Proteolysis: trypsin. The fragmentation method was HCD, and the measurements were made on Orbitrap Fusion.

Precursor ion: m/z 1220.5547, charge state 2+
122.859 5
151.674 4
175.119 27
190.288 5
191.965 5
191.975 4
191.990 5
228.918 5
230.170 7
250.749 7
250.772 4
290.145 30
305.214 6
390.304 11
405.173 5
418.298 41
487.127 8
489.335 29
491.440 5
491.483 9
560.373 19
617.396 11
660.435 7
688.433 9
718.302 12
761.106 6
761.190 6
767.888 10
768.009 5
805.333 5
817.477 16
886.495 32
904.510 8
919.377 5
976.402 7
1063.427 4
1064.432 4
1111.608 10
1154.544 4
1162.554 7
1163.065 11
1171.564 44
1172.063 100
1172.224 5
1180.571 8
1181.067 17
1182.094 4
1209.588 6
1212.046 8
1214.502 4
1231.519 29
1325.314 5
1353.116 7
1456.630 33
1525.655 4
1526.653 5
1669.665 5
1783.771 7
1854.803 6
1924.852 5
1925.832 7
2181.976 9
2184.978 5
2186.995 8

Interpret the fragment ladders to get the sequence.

Precursor m/z 1220.5547, charge 2+, neutral mass 2439.095 Da.

Here is the y series, read from the C-terminus and starting from water plus a proton (19.018):
y1 175.119: +156.101 = R
y2 290.145: +115.026 = D
y3 405.173: +115.028 = D
y ion 718.302: +313.129 = an open gap
y ion 805.333: +87.031 = S
y ion 919.377: +114.044 = N
y ion 976.402: +57.025 = G
y ion 1063.427: +87.025 = S
y ion 1231.519: +168.092 = a gap that may be A + P (this step gives no order)
y ion 1456.630: +225.111 = a gap that may be P + Q (this step gives no order)
Subtract the last y ion from the whole peptide (MH+): 983.47 = an open gap

b ladder as read from the N-terminus, with a proton (1.007) as the base:
b1 418.298: +417.291 = L/I with the terminal +304.21
b2 489.335: +71.037 = A
b3 560.373: +71.038 = A
b4 617.396: +57.023 = G
b5 688.433: +71.037 = A
b6 817.477: +129.044 = E
b ion 1209.588: +392.111 = an open gap

Across the two ladders, b 817.477 to the complement of y 1456.630: 167.00 = S(+79.97)

Partial sequence: [+304.2071]-LAAGAES[+79.9663]<225.111><168.092>SGNS<313.129>DDR. L is written for L/I.

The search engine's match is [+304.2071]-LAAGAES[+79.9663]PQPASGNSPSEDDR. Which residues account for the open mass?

225.111 = PQ (calculated 225.111)
168.092 = PA (calculated 168.090)
313.129 = PSE (calculated 313.127)
Whole peptide: calculated 2439.088 Da, measured 2439.095.

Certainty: confident, 99%
Peaks accounted for: 1172.063 -> precursor-H3PO4++ isotope | 1171.564 -> precursor-H3PO4++ | 418.298 -> b1 | 1456.630 -> y14 | 886.495 -> b7-H3PO4 | 290.145 -> y2 | 489.335 -> b2 | 1231.519 -> y12 | 175.119 -> y1 | 560.373 -> b3 | 817.477 -> b6 | 718.302 -> y6 | 617.396 -> b4 | 390.304 -> a1 | 1111.608 -> b9-H3PO4 | 688.433 -> b5 | 1212.046 -> precursor-NH3++ | 976.402 -> y9 | 660.435 -> a5 | 305.214 -> tag ion | 1209.588 -> b9 | 1526.653 -> y15-H3PO4 isotope | 405.173 -> y3 | 805.333 -> y7 | 919.377 -> y8 | 1525.655 -> y15-H3PO4 | 1214.502 -> y12-NH3 | 1064.432 -> y10 isotope | 1063.427 -> y10